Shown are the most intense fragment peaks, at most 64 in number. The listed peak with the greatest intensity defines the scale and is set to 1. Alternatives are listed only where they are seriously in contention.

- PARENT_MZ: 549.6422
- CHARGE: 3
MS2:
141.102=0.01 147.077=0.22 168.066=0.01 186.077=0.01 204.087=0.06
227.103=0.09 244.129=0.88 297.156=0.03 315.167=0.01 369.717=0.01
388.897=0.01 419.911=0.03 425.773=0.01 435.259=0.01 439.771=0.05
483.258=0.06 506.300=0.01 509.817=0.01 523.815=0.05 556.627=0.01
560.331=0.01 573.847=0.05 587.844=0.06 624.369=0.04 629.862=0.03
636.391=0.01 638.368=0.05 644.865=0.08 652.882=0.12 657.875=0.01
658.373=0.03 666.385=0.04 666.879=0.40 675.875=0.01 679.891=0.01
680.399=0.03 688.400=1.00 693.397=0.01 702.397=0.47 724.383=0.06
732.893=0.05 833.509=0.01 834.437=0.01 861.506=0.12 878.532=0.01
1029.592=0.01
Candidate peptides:
1) LRRVAGPQPAQTGAPQ: 90%
PTMs: none
Calculated monoisotopic mass: 1645.9012 Da
Mass error: +2.1 ppm
Explained intensity: 57%
Bond coverage: 7 of 15
Precursor neutral mass: 1645.905 Da
Order taken from the database: L1-Q8, P9-A10
Ions assigned:
147.077: y1
227.103: y2-NH3
244.129: y2
297.156: y3-H2O
315.167: y3
439.771: b8++
523.815: b10++
587.844: b11++
636.391: b6-NH3
638.368: b12++
657.875: b13-H2O++
666.879: b13++
693.397: b14-H2O++
702.397: b14++
861.506: b8-NH3
878.532: b8
1029.592: b10-NH3

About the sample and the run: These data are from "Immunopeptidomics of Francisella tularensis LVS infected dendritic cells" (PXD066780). Enzyme: none (no digestion step). The peptides were measured on Q Exactive.